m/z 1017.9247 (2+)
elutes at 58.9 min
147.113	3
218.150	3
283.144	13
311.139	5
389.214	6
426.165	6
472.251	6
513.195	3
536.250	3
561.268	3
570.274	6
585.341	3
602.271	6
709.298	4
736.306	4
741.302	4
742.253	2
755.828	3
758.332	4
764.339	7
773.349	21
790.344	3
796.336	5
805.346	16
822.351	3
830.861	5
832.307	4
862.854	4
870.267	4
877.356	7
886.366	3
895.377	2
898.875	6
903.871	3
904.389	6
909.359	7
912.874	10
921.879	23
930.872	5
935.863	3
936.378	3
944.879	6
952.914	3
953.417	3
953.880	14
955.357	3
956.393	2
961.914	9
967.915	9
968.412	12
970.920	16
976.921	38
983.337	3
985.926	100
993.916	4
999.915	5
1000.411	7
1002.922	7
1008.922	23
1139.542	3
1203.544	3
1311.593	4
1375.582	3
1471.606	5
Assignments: nothing assigned
Top hit: unknown

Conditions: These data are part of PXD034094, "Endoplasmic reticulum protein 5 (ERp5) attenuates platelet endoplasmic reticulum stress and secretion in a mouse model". Sample origin: Mus musculus. The digest was prepared with trypsin. Instrument used: Q Exactive HF. Fragmentation used: HCD.